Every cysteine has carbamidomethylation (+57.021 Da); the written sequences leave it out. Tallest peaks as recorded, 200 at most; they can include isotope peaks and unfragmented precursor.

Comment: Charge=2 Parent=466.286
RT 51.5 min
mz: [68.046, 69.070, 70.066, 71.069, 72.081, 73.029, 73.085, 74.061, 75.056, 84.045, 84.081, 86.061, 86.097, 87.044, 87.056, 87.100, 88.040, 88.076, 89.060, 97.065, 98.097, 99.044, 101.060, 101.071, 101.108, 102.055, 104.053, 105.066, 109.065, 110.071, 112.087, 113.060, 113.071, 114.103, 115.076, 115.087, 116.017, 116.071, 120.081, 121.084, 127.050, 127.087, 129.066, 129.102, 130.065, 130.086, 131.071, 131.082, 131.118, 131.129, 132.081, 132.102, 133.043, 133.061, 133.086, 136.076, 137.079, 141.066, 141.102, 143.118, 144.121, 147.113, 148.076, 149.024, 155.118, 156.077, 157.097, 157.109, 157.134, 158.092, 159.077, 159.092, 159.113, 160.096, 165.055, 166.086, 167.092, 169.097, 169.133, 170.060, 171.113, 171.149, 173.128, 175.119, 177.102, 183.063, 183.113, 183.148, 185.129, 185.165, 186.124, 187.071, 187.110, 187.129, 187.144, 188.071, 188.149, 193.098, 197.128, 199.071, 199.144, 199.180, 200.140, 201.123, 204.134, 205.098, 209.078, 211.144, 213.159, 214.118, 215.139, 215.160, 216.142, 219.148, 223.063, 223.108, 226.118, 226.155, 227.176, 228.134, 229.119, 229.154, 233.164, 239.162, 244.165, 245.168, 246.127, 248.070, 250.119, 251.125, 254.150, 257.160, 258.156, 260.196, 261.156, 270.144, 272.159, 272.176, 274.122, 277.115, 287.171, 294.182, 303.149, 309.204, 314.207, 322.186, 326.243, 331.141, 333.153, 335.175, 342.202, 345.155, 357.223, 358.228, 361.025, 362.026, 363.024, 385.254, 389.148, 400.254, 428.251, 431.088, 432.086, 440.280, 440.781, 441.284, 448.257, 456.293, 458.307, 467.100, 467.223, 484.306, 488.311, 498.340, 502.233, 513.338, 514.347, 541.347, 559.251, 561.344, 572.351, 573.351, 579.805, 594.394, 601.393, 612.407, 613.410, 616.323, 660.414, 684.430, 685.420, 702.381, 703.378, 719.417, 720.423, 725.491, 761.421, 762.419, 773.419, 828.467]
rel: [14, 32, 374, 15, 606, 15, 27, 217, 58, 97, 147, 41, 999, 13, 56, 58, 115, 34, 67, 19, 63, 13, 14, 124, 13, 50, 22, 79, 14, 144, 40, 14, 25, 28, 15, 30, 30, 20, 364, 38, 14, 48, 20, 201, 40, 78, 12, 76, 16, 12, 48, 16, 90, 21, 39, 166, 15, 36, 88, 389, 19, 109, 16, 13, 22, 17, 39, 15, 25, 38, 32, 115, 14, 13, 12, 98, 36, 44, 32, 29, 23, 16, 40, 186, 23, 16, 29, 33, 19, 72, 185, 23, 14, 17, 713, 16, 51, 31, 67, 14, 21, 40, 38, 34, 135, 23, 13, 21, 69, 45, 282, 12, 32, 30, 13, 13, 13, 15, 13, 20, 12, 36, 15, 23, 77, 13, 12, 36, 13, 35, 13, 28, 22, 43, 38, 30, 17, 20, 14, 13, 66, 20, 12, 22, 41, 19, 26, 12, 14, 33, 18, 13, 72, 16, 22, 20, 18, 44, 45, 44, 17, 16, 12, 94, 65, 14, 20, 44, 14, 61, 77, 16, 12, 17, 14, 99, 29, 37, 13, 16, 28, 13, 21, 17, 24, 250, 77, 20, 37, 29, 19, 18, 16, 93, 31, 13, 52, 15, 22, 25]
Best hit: unknown
Neutral mass: 930.557 Da

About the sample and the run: Conditions of this sample: genotype: wild type; material: lung. Cleaved with trypsin. Fragmentation type: HCD.